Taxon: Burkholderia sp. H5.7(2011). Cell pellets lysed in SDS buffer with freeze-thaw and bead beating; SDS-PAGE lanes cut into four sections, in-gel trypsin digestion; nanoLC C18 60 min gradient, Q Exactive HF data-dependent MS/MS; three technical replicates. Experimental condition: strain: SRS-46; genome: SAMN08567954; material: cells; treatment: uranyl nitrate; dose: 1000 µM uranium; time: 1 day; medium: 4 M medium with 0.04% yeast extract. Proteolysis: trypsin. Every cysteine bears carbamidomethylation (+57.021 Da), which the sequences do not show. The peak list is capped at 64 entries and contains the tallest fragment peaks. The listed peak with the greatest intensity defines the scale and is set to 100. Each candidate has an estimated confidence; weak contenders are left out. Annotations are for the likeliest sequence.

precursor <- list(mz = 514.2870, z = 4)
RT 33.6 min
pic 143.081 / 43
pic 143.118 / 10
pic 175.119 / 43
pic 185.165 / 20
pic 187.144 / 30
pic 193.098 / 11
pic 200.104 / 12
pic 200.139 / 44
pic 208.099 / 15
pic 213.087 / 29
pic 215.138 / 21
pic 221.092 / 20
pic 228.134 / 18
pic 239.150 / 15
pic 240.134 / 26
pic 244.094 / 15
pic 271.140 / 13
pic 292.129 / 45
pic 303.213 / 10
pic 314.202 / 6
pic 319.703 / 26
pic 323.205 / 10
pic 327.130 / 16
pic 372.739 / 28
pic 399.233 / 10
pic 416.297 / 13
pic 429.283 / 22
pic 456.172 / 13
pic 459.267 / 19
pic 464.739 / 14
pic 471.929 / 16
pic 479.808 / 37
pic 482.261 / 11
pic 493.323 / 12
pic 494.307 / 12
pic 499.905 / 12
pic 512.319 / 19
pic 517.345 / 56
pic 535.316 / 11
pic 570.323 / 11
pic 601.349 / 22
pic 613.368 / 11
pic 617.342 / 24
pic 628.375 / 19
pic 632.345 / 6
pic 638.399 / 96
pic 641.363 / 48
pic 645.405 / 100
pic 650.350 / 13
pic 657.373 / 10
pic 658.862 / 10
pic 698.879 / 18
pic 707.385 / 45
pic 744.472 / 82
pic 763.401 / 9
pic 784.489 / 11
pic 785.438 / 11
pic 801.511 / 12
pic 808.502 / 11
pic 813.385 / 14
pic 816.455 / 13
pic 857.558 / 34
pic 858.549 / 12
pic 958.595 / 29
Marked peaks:
175.12	y1+ +R
303.21	y2+ +K
416.30	y3+ +L
517.35	y4+ +T
645.41	y5+ +Q
323.21	y5++
744.47	y6+ +V
372.74	y6++
857.56	y7+ +L
429.28	y7++
958.60	y8+ +T
479.81	y8++
601.35	y10++ +NE
658.86	y11++ +D
707.39	y12++ +P
471.93	y12+++
143.08	b2+ +AA
271.14	b3+ +Q
399.23	b4+ +K
512.32	b5+ +L
641.36	b6+ +E
200.14	y3-NH3++
628.38	y5-NH3+
314.20	y5-H2O++
535.32	y9-H2O++
650.35	y11-NH3++
698.88	y12-NH3++
763.40	y13-NH3++
494.31	b5-H2O+
613.37	a6+
187.14	int(TL-CO)
200.10	int(AQ)
213.09	int(PD)
215.14	int(TL)
228.13	int(VQ)
244.09	int(NE)
327.13	int(PDN)
456.17	int(EPDN)
What it could be: {"AAQKLEPDNETLVQTLKR": 0.99}
Molecular formula: C88H152N26O30
Theoretical neutral mass: 2053.1168 Da
Mass error: +1.0 ppm
Share of listed intensity explained: 67%
Backbone bonds with an ion: 15 of 17
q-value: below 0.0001
Measured neutral mass: 2053.119 Da
Order not fixed by the main ion series: N9-E10